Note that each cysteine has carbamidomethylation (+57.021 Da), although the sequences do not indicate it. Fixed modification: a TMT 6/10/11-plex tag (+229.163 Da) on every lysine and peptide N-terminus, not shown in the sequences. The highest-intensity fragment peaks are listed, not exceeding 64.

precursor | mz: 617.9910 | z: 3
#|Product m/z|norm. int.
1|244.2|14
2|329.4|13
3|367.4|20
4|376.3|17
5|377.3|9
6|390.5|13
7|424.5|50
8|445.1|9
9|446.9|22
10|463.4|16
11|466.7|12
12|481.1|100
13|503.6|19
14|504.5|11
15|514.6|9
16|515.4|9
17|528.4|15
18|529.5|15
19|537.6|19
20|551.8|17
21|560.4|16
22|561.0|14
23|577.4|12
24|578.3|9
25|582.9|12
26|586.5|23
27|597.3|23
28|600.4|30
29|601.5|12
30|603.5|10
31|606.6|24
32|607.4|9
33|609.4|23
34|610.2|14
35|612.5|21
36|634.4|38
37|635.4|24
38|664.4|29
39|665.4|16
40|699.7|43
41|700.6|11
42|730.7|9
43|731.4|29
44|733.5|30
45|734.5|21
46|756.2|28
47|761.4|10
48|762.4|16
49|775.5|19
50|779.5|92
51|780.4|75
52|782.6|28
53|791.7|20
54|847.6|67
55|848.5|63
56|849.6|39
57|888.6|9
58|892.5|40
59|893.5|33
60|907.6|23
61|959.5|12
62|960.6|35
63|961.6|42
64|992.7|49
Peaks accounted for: 390.5: y7²⁺; 446.9: y8²⁺; 463.4: y4; 503.6: y9²⁺; 537.6: b7²⁺; 577.4: y5; 634.4: b3; 664.4: y6; 665.4: y6 13C; 733.5: b4; 762.4: y7-NH3; 779.5: y7; 847.6: b5; 892.5: y8; 960.6: b6
Sequences that fit:
1) FEQVNLLDSNAVHH - near certain
Modified residues: only the fixed ones; Share of listed intensity explained: 29%; Bond coverage: 8 of 13; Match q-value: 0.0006; Source protein: Methionine adenosyltransferase 2 subunit beta (MAT2B, Q9NZL9); Protein positions: 67-80; Neutral mass: 1850.951 Da

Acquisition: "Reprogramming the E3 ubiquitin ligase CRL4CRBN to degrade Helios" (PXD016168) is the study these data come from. The sample analysed here came from Homo sapiens. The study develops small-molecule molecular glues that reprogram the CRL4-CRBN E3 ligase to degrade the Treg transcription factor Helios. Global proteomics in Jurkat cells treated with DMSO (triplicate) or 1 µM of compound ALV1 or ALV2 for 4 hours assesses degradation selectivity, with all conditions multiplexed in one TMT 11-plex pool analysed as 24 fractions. The sample: run type: fraction series; strain: Jurkat; material: cells; health: T-cell acute lymphoblastic leukemia cell line; time: 4 hours; tmt channels: vehicle (DMSO) x3, ALV1 1 µM, ALV2 1 µM; fraction: 20. Protein digestion was performed with trypsin. These are CID spectra acquired on Orbitrap Fusion Lumos. Fragment masses are of low resolution, good to about 0.5 m/z.